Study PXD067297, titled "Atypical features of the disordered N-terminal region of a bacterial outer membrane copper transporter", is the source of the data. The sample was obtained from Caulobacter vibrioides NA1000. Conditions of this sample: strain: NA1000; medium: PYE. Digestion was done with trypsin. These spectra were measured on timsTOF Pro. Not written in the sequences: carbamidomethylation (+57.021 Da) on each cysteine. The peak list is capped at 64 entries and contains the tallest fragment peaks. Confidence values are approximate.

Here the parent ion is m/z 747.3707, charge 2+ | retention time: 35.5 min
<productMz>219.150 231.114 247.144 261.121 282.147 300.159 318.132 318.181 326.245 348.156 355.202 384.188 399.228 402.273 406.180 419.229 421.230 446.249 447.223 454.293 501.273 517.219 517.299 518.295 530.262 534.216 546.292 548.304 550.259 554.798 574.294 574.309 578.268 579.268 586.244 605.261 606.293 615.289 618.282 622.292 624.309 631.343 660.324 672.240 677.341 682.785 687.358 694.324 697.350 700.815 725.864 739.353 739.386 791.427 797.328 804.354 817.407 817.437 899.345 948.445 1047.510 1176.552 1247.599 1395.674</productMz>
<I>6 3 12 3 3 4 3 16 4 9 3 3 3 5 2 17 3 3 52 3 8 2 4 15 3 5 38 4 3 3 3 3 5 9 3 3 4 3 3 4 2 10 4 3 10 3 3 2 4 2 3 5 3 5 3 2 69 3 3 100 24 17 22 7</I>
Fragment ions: y(4) at 402.273, y(5) +D at 517.299, y(6) +N at 631.343, y(8) +AD at 817.407, y(9) +M at 948.445, y(10) +V at 1047.510, y(11) +E at 1176.552, y(12) +A at 1247.599, y(12) 2+ at 624.309, b(2) +VF at 247.144, b(3) +A at 318.181, b(4) +E at 447.223, b(5) +V at 546.292, b(6) +M at 677.341, y(12)-H2O 2+ at 615.289, a(2) at 219.150, a(4) at 419.229, a(5) at 518.295, int(FAE) at 348.156
Candidate sequences: {"VFAEVMADNDAALK": "high"}
Modifications: none
Elemental formula: C65H104N16O22S
Monoisotopic mass: 1492.7232 Da
Bond coverage: 8 of 13
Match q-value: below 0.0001
Protein match: Acetyltransferase (CCNA_01531, A0A0H3C9M8)
Residues: 116-129
Neutral mass: 1492.727 Da
Order not fixed by the main ion series: V1-F2, A7-D8, A11-K14